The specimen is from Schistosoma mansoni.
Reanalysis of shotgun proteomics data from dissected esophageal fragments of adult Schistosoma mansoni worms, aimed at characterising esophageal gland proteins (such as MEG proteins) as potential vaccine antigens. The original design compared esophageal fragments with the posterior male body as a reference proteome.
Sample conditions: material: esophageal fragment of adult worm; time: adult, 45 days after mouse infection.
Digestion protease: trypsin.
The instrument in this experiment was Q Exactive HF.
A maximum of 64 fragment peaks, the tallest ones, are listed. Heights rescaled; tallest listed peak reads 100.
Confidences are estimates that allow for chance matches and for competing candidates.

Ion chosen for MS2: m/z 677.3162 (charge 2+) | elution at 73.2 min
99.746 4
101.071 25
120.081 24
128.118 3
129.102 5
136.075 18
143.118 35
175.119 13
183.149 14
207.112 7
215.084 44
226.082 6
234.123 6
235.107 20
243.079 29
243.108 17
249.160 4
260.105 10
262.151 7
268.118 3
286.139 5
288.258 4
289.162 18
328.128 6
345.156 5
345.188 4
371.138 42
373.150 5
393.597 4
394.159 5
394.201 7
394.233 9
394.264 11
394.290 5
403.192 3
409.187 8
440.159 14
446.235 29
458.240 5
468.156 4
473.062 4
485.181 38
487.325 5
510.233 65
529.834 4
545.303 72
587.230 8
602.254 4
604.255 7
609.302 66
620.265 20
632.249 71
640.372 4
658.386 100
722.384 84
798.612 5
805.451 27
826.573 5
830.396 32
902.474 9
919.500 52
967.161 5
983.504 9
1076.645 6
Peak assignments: {"y6-CH4SO": 658.386, "y6": 722.384, "y5-CH4SO": 545.303, "b5": 632.249, "y5": 609.302, "y4": 510.233, "y8-CH4SO": 919.500, "a2": 215.084, "b3": 371.138, "b4": 485.181, "y4-CH4SO": 446.235, "b2": 243.079, "y7-CH4SO": 805.451, "immonium Q": 101.071, "immonium F": 120.081, "int. QN": 243.108, "y1": 175.119, "y8": 983.504, "y3": 409.187, "y2": 262.151, "a5": 604.255, "y3-CH4SO": 345.188, "b4-NH3": 468.156}
Putative peptide: C[Pyro-carbamidomethyl]VQNFLVTM[Oxidation]SR (fair)